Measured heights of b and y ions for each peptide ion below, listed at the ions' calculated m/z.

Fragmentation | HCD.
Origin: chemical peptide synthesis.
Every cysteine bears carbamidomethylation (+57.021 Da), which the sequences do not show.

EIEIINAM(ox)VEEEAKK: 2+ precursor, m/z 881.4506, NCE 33
Masse 372.177, Int. 1000 [b3]
Masse 243.134, Int. 600 [b2]
Masse 1164.557, Int. 500 [y10]
Masse 1277.641, Int. 330 [y11]
Masse 485.261, Int. 300 [b4]
Masse 1050.514, Int. 200 [y9]
Masse 733.373, Int. 170 [y6]
Masse 979.477, Int. 150 [y8]
Masse 604.330, Int. 140 [y5]
Masse 832.441, Int. 140 [y7]
Masse 346.245, Int. 100 [y3]
Masse 475.287, Int. 100 [y4]
Masse 275.208, Int. 90 [y2]
Masse 147.113, Int. 70 [y1]
Masse 639.324, Int. 70 [y11++]
Masse 1390.725, Int. 70 [y12]
Masse 582.782, Int. 50 [y10++]
Masse 1519.767, Int. 40 [y13]
Masse 525.760, Int. 30 [y9++]
Masse 695.866, Int. 30 [y12++]
Masse 760.387, Int. 30 [y13++]
Masse 598.345, Int. 20 [b5]
Masse 783.425, Int. 20 [b7]

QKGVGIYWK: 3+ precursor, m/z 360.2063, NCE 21
Masse 496.255, Int. 1000 [y3]
Masse 333.192, Int. 220 [y2]
Masse 666.361, Int. 170 [y5]
Masse 248.631, Int. 160 [y3++]
Masse 470.272, Int. 120 [b5]
Masse 147.113, Int. 110 [y1]
Masse 609.340, Int. 70 [y4]
Masse 305.173, Int. 60 [y4++]
Masse 822.451, Int. 60 [y7]
Masse 475.777, Int. 50 [y8++]
Masse 413.251, Int. 30 [b4]
Masse 583.356, Int. 30 [b6]
Masse 292.182, Int. 20 [b6++]
Masse 314.182, Int. 10 [b3]
Masse 765.429, Int. 10 [y6]

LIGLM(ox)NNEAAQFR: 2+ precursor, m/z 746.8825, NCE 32
Masse 949.449, Int. 1000 [y8]
Masse 592.320, Int. 690 [y5]
Masse 284.197, Int. 680 [b3]
Masse 1266.590, Int. 490 [y11]
Masse 521.283, Int. 480 [y4]
Masse 721.363, Int. 480 [y6]
Masse 1096.484, Int. 470 [y9]
Masse 835.406, Int. 420 [y7]
Masse 227.175, Int. 340 [b2]
Masse 322.187, Int. 330 [y2]
Masse 450.246, Int. 330 [y3]
Masse 548.746, Int. 230 [y9++]
Masse 175.119, Int. 180 [y1]
Masse 690.340, Int. 120 [y12++]
Masse 397.281, Int. 70 [b4]
Masse 605.288, Int. 70 [y10++]
Masse 633.798, Int. 60 [y11++]
Masse 1209.568, Int. 50 [y10]
Masse 544.316, Int. 40 [b5]
Masse 658.359, Int. 40 [b6]
Masse 901.445, Int. 10 [b8]

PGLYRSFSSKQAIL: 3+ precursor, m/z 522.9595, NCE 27
Masse 735.409, Int. 1000 [y13++]
Masse 661.846, Int. 714 [b12++]
Masse 718.388, Int. 476 [b13++]
Masse 132.102, Int. 286 [y1]
Masse 562.298, Int. 238 [b10++]
Masse 626.328, Int. 238 [b11++]
Masse 706.898, Int. 238 [y12++]
Masse 155.081, Int. 190 [b2]
Masse 245.186, Int. 190 [y2]
Masse 650.356, Int. 190 [y11++]
Masse 268.166, Int. 95 [b3]
Masse 498.251, Int. 48 [b9++]

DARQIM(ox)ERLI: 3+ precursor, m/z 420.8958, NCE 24
Masse 530.330, Int. 1000 [y4]
Masse 537.808, Int. 750 [y8++]
Masse 471.231, Int. 730 [b4]
Masse 677.365, Int. 710 [y5]
Masse 584.315, Int. 370 [b5]
Masse 565.293, Int. 270 [b9++]
Masse 508.751, Int. 240 [b8++]
Masse 401.287, Int. 160 [y3]
Masse 573.327, Int. 140 [y9++]
Masse 339.186, Int. 130 [y5++]
Masse 132.102, Int. 120 [y1]
Masse 236.119, Int. 120 [b4++]
Masse 343.172, Int. 110 [b3]
Masse 395.728, Int. 110 [y6++]
Masse 366.179, Int. 100 [b6++]
Masse 187.071, Int. 90 [b2]
Masse 292.661, Int. 80 [b5++]
Masse 245.186, Int. 30 [y2]
Masse 790.449, Int. 30 [y6]
Masse 731.350, Int. 10 [b6]

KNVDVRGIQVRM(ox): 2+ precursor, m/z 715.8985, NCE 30
Masse 487.782, Int. 1000 [y8++]
Masse 633.375, Int. 330 [b11++]
Masse 166.053, Int. 220 [y1]
Masse 457.241, Int. 170 [b4]
Masse 719.387, Int. 80 [y6]
Masse 712.410, Int. 50 [b6]
Masse 974.556, Int. 40 [y8]
Masse 243.145, Int. 30 [b2]
Masse 342.214, Int. 30 [b3]
Masse 555.325, Int. 30 [b10++]
Masse 594.830, Int. 30 [y10++]
Masse 882.516, Int. 30 [b8]
Masse 1010.574, Int. 30 [b9]
Masse 1109.643, Int. 30 [b10]
Masse 438.248, Int. 20 [y7++]
Masse 505.791, Int. 20 [b9++]
Masse 545.295, Int. 20 [y9++]
Masse 556.309, Int. 20 [b5]

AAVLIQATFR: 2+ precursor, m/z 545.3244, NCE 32
Masse 735.415, Int. 1000 [y6]
Masse 622.331, Int. 840 [y5]
Masse 848.499, Int. 730 [y7]
Masse 242.150, Int. 700 [b3]
Masse 494.272, Int. 300 [y4]
Masse 355.234, Int. 290 [b4]
Masse 947.567, Int. 160 [y8]
Masse 143.081, Int. 150 [b2]
Masse 423.235, Int. 110 [y3]
Masse 175.119, Int. 70 [y1]
Masse 322.187, Int. 60 [y2]
Masse 368.211, Int. 50 [y6++]
Masse 468.318, Int. 30 [b5]
Masse 424.753, Int. 20 [y7++]